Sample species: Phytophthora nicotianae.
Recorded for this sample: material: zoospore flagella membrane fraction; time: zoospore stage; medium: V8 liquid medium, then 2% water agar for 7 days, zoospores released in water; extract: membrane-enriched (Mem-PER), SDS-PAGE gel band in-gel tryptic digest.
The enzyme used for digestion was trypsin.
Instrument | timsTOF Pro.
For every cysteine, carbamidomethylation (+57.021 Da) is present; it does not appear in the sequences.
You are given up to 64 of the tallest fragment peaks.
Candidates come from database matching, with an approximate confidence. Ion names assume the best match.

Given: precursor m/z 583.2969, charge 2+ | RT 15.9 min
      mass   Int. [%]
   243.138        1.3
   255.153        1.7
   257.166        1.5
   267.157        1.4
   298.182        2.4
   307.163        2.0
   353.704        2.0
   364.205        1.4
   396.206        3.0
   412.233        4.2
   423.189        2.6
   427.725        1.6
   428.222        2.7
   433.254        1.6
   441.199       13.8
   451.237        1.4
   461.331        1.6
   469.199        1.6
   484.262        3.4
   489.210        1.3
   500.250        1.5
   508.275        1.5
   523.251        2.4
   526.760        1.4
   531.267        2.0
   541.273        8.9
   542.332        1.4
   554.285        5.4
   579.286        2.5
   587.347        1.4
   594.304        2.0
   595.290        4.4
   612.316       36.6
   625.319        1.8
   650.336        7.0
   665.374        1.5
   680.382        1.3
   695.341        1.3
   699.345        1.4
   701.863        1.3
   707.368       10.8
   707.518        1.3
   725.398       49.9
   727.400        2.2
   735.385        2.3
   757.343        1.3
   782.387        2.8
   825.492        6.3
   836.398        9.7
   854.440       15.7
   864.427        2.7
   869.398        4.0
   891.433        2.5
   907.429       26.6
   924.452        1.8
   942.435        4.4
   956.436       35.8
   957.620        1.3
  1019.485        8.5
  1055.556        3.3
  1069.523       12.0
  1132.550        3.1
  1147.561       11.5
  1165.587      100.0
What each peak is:
y3 412.233
b4-H2O 423.189
y7++ 427.725
b4 441.199
y8++ 484.262
y4 541.273
b5 554.285
y5-H2O 594.304
y5-NH3 595.290
y5 612.316
b6 625.319
y6 725.398
y7 854.440
b8 891.433
b9 1019.485
precursor 1165.587
Potential peptides:
#1 [-17.0265]-QSLELAEHQK, very strong
Mods: cyclisation to pyroglutamate on the N-terminus
Explained intensity: 57%
Bonds covered: 8 of 9
Protein: Proteasome subunit alpha type (AM587_10016055, W2NNZ5)
Position in protein: 52-61
Measured neutral mass: 1164.579 Da
Order taken from the database: Q1-S2